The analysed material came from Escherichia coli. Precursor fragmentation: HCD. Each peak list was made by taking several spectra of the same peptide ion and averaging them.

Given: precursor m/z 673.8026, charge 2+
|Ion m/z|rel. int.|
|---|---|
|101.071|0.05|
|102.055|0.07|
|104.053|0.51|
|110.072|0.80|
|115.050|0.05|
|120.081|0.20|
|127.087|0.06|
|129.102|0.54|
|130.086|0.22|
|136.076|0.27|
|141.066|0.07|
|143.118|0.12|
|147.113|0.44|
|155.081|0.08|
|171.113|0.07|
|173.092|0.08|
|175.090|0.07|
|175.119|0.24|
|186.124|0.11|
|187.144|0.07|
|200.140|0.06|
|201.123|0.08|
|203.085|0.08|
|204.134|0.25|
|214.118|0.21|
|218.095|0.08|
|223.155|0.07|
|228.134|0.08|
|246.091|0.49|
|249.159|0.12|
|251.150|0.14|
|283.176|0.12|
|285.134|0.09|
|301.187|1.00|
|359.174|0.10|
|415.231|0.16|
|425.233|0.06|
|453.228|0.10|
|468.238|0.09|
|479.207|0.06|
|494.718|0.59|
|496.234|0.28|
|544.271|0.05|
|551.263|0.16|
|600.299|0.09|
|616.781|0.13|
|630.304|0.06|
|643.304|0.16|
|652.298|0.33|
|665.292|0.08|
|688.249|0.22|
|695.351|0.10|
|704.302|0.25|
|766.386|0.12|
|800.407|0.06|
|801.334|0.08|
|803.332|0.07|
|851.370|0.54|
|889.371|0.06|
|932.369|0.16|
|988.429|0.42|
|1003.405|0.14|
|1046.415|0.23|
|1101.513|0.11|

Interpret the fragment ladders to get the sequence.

The uncharged mass of the precursor at m/z 673.8026 (2+) is 1345.591 Da.

From the C-terminus, the y series, with water plus one proton (19.018) as its origin:
y1 147.113: +128.095 = K
y2 204.134: +57.021 = G
y3 301.187: +97.053 = P
y4 415.231: +114.044 = N
y5 544.271: +129.040 = E
y ion 704.302: +160.031 = a gap consistent with C + G
y ion 851.370: +147.068 = F
y ion 988.429: +137.059 = H
y ion 1101.513: +113.084 = L/I
Interval from the last y ion to the full peptide (MH+): 245.08 = a gap consistent with M + N

Starting from a proton (1.007), the b series reads from the N-terminus:
b2 246.091: +245.084 = a gap consistent with M + N
b3 359.174: +113.083 = L/I
b4 496.234: +137.060 = H
b5 643.304: +147.070 = F
b ion 803.332: +160.028 = a gap consistent with C + G
b ion 932.369: +129.037 = E
b ion 1046.415: +114.046 = N
The whole peptide (MH+ - H2O) lies 282.17 above the last b ion, matching a gap, left open

What the steps support is [245.084]LHF[160.028]ENPGK; they leave the rest open. L = Leu or Ile.

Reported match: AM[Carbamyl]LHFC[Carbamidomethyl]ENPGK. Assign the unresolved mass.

- AM[Carbamyl]: calculated 245.083, observed 245.084
- C[Carbamidomethyl]: calculated 160.031, observed 160.028
Peptide mass: 1345.591 Da (calculated).

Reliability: 0.99
Interpreted peaks:
| m/z | ion |
|---|---|
| 102.055 | imm(E) |
| 104.053 | imm(M) |
| 110.072 | imm(H) |
| 120.081 | imm(F) |
| 127.087 | internal PG-CO |
| 129.102 | y1-H2O |
| 130.086 | y1-NH3 |
| 147.113 | y1 |
| 155.081 | internal PG |
| 186.124 | y2-H2O |
| 204.134 | y2 |
| 218.095 | a2 |
| 223.155 | internal LH-CO |
| 246.091 | b2 |
| 251.150 | internal LH |
| 283.176 | y3-H2O |
| 285.134 | internal HF |
| 301.187 | y3 |
| 359.174 | b3 |
| 415.231 | y4 |
| 468.238 | a4 |
| 494.718 | y8^2+ |
| 496.234 | b4 |
| 544.271 | y5 |
| 551.263 | y9^2+ |
| 643.304 | b5 |
| 665.292 | p-NH3^2+ |
| 704.302 | y6 |
| 803.332 | b6 |
| 851.370 | y7 |
| 932.369 | b7 |
| 988.429 | y8 |
| 1046.415 | b8 |
| 1101.513 | y9 |